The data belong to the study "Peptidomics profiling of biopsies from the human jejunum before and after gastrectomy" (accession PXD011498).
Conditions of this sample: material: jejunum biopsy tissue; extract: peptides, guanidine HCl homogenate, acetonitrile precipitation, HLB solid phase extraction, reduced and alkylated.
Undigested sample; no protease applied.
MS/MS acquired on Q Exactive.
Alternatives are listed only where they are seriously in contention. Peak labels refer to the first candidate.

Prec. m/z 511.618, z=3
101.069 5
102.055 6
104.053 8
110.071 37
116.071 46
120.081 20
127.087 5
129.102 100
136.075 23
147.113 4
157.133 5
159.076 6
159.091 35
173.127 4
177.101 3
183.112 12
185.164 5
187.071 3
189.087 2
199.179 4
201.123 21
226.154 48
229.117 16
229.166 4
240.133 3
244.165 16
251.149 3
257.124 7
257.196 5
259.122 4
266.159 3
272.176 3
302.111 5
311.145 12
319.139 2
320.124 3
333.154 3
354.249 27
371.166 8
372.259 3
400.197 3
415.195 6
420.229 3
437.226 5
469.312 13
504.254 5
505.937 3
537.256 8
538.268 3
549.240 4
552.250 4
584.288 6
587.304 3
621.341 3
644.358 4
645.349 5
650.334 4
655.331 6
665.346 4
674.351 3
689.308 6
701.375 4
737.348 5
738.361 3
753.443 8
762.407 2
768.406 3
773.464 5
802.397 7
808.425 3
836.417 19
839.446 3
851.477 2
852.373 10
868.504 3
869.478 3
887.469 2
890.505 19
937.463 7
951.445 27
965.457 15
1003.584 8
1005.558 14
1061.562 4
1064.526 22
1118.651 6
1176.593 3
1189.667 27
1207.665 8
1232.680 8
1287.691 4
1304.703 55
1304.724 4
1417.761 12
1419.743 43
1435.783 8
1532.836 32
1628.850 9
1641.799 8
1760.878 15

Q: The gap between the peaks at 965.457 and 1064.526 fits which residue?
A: Difference 99.069, in line with valine (V) (residue mass 99.068).

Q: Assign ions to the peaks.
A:
m/z 110.07: imm. H
m/z 116.07: y1
m/z 136.08: imm. Y
m/z 159.09: imm. W
m/z 201.12: a2
m/z 226.15: y2-H2O
m/z 229.12: b2
m/z 244.17: y2
m/z 354.25: y3-H2O
m/z 372.26: y3
m/z 400.20: HYV internal
m/z 415.20: b3
m/z 437.23: WIH internal
m/z 469.31: y4
m/z 505.94: p-NH3(3+)
m/z 537.26: HHYV internal
m/z 644.36: y10-NH3(2+)
m/z 645.35: b10(2+)
m/z 665.35: b5
m/z 701.38: y11-H2O(2+)
m/z 802.40: b6
m/z 851.48: y7-NH3
m/z 868.50: y7
m/z 937.46: a7
m/z 965.46: b7
m/z 1005.56: y8
m/z 1064.53: b8
m/z 1118.65: y9
m/z 1287.69: y10-NH3
m/z 1304.72: y10
m/z 1417.76: b11
m/z 1419.74: y11
m/z 1532.84: p

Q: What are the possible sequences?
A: LDWIHHYVPKKP - 99%

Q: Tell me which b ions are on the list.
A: b2, b3, b5, b6, b7, b8, b10 and b11.

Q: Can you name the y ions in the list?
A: y1, y2, y3, y4, y7, y8, y9, y10 and y11.

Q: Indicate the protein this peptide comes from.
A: Tryptase beta-2 (TPSB2, P20231), residues 264 to 275; number of other genes with the same peptide: 1.

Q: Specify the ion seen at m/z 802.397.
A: The ion b6 accounts for m/z 802.397: the first 6 residues (LDWIHH), charge 1+.